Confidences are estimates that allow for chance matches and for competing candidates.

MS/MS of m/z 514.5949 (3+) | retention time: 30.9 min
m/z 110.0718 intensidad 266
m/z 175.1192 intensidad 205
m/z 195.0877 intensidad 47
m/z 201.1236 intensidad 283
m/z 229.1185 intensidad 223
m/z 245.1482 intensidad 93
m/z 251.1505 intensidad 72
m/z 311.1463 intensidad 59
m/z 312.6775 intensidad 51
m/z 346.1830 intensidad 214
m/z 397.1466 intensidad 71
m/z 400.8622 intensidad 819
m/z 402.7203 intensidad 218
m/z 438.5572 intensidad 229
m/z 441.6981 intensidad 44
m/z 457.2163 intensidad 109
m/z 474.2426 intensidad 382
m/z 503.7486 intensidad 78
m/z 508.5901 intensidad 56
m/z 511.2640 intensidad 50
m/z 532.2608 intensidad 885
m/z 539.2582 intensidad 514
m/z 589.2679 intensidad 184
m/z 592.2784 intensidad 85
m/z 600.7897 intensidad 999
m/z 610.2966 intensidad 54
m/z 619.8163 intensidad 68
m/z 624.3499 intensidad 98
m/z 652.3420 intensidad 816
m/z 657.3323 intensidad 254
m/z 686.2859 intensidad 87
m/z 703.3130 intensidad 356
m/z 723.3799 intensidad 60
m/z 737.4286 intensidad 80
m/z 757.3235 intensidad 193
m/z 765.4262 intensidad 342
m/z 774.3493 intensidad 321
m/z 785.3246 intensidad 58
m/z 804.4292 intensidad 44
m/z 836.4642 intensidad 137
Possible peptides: {"N[Deamidated]LIHGSDSVESARR": "high, 99%"}
Mods: deamidation on N1
Molecular formula: C62H104N22O24
Calculated mass: 1540.7594 Da
Bonds covered: 7 of 13
Protein match: Nucleoside diphosphate kinase 3 (NME3, Q13232)
Organism: Homo sapiens
Measured neutral mass: 1540.763 Da
Order not fixed by the main ion series: N1-L2, S6-D7, S8-E10, S11-R13
Peak labels:
| m/z | ion |
|---|---|
| 175.1192 | y1 |
| 245.1482 | y4++ |
| 804.4292 | y7 |
| 402.7203 | y7++ |
| 503.7486 | y9++ |
| 532.2608 | y10++ |
| 600.7897 | y11++ |
| 400.8622 | y11+++ |
| 657.3323 | y12++ |
| 438.5572 | y12+++ |
| 229.1185 | b2 |
| 592.2784 | y11-NH3++ |
| 201.1236 | a2 |
| 508.5901 | precursor-H2O+++ |
| 195.0877 | int HG |
| 251.1505 | int IH |
| 397.1466 | int HGSD |
| 110.0718 | immonium H |

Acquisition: The sample comes from Homo sapiens. Proteins were cut into peptides with trypsin. How were the ions fragmented? By HCD.